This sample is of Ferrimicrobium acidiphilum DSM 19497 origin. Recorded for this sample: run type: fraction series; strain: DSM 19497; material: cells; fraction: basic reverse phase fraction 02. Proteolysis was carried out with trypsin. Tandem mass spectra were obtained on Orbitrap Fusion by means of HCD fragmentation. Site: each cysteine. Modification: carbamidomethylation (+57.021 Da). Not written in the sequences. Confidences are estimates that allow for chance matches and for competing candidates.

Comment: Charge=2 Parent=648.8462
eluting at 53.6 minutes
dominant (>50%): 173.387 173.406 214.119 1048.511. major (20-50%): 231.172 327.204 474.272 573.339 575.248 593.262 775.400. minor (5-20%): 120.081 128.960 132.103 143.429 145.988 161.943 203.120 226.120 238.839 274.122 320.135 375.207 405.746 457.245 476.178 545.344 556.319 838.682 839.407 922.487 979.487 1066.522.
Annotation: 132.10 (y1 +L); 231.17 (y2 +V); 214.12 (b2 +VN); 327.20 (b3 +I); 474.27 (b4 +F); 573.34 (b5 +V); 775.40 (b7 +SD); 979.49 (b9 +FG); 1066.52 (b10 +S); 457.25 (b4-NH3); 556.32 (b5-NH3); 1048.51 (b10-H2O); 545.34 (a5); 375.21 (NIF internal); 120.08 (immonium F)
Plausible peptides:
#1 VNIFVSDFGSVL, high, 99%
PTMs: none | Molecular formula: C61H93N13O18 | Theoretical neutral mass: 1295.6762 Da | Mass error: +1.3 ppm | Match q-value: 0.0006 | Source protein: Leucine-specific-binding protein (livK, A0A0D8FQH3) | Organism: Ferrimicrobium acidiphilum